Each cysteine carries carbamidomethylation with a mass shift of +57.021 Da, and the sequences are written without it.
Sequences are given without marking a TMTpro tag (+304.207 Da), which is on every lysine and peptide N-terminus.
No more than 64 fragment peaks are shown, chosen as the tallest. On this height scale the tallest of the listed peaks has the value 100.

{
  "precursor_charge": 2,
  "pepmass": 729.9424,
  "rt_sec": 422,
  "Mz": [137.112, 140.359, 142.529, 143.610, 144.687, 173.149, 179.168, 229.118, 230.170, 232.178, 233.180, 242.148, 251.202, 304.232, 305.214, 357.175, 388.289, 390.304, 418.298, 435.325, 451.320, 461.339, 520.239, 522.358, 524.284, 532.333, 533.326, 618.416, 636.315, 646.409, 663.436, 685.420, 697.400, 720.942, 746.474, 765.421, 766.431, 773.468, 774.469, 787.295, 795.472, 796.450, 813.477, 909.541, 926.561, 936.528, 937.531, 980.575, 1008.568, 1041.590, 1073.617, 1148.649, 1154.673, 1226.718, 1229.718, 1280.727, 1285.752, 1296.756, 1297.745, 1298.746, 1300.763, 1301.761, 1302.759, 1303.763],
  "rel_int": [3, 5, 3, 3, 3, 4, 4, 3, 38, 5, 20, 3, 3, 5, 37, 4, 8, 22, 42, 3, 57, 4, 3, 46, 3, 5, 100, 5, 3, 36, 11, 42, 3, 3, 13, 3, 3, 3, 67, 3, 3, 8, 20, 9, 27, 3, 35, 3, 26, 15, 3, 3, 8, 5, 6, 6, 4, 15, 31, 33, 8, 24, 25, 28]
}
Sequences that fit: {"LDLQYAK": "99%"}
Modified residues: only the fixed ones; Calculated mass: 1457.8739 Da; Explained intensity: 64%; Bond coverage: 6 of 6; Order not fixed by the main ion series: none
Fragment ions:
229.118	internal DL
242.148	internal LQ
305.214	cleaved tag
357.175	internal DLQ
390.304	a1
418.298	b1
451.320	y1
520.239	internal DLQY
522.358	y2
533.326	b2
618.416	a3
646.409	b3
685.420	y3
720.942	parent-H2O++
746.474	a4
774.469	b4
795.472	y4-H2O
796.450	y4-NH3
813.477	y4
909.541	y5-NH3
926.561	y5
937.531	b5
980.575	a6
1008.568	b6
1041.590	y6

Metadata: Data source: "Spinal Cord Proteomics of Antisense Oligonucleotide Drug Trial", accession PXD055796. Derived from Homo sapiens. Experimental condition: run type: fraction series; material: spinal cord tissue; extract: high-pH reversed-phase peptide fraction; fraction: 06. The protease used was trypsin. Instrument: Orbitrap Astral (fragmentation by HCD).